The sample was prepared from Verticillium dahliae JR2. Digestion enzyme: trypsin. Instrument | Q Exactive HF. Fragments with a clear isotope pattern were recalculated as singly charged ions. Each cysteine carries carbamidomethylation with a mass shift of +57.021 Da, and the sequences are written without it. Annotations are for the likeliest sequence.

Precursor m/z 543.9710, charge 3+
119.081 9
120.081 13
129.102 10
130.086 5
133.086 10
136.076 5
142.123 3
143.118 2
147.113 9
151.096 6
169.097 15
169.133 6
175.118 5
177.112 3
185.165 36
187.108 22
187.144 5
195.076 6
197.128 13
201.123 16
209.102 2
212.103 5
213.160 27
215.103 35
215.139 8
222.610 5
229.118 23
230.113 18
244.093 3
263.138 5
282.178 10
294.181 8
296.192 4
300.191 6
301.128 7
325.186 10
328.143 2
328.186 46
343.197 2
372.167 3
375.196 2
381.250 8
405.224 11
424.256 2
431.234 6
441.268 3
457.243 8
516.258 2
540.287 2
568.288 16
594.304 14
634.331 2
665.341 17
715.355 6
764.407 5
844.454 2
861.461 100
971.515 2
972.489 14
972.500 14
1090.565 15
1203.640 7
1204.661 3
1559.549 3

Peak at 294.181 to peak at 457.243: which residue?
That is a gap of 163.062, so it matches tyrosine (Y) (residue mass 163.063).

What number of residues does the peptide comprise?
Its length is 14 residues.

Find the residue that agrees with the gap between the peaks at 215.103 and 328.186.
The gap equals 113.083 and corresponds to leucine or isoleucine (L/I), which has a residue mass of 113.084.

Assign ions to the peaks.
120.081 -> imm F, 129.102 -> y1-H2O, 130.086 -> y1-NH3, 136.076 -> imm Y, 147.113 -> y1, 169.133 -> internal-PV-CO, 185.165 -> internal-LV-CO, 187.108 -> a2, 187.144 -> internal-LT-CO, 197.128 -> internal-PV, 201.123 -> internal-DL-CO, 209.102 -> internal-AH, 212.103 -> internal-TQ-H2O, 213.160 -> internal-LV, 215.103 -> b2, 215.139 -> internal-LT, 229.118 -> internal-DL, 230.113 -> internal-TQ, 294.181 -> y2, 300.191 -> a3, 301.128 -> internal-HY, 325.186 -> internal-QPV, 328.186 -> b3, 343.197 -> internal-LTQ, 372.167 -> internal-AHY, 405.224 -> internal-PVAH, 431.234 -> y7^2, 441.268 -> internal-DLVL, 457.243 -> y3, 568.288 -> internal-PVAHY, 594.304 -> y4, 665.341 -> y5, 715.355 -> internal-PVAHYF, 764.407 -> y6, 861.461 -> y7, 972.489 -> y8-NH3, 1090.565 -> y9, 1203.640 -> y10

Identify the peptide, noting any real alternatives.
VDLVLTQPVAHYFK
Probability: 99%
Runners-up: none found